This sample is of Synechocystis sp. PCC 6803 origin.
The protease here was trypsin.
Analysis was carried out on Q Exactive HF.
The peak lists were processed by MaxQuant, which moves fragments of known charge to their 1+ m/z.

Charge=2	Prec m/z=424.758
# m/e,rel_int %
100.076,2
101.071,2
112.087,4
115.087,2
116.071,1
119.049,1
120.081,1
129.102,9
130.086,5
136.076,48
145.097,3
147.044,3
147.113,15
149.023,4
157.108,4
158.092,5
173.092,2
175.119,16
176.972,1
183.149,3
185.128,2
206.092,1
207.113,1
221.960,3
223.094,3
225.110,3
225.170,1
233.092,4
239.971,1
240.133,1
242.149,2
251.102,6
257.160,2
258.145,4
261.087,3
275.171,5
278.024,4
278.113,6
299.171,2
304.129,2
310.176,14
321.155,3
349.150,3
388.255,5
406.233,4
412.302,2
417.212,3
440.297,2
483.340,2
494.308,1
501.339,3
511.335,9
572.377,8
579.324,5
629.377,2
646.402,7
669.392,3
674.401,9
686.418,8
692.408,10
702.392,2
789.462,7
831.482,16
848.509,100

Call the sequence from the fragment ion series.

At charge 2+, a precursor m/z of 424.758 gives a neutral mass of 847.501 Da.

y ladder (C-terminus first), start = water + proton (19.018):
y1 175.119: +156.101 = R
y(n) 579.324: +404.205 = a gap (residues unknown)
y(n) 692.408: +113.084 = L/I
The gap from the last y ion to the whole peptide (MH+) is 156.10, which corresponds to R

Starting from a proton (1.007), the b series reads from the N-terminus:
b(n) 440.297: +439.290 = a gap (residues unknown)
b(n) 511.335: +71.038 = A
b(n) 674.401: +163.066 = Y
The last b ion falls 156.10 short of MH+ minus water, which corresponds to R

From b 440.297, y 579.324 and the neutral mass: 170.11 = possibly A + V, or G + L/I

Partial sequence: RL(170.11 Da)AYR. L = Leu or Ile.

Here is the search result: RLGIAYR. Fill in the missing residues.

170.11 = GI (calculated 170.106)
The peptide's calculated mass is 847.503 Da.

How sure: near certain
Annotated peaks:
y1 175.119
y5 579.324
y6 692.408
b4 440.297
b5 511.335
b6 674.401
y1-H2O 157.108
y1-NH3 158.092
y2-NH3 321.155
b5-NH3 494.308
a4 412.302
a5 483.340
a6 646.402
p 848.509
int GIA 242.149
imm. R-NH3 112.087
imm. Y 136.076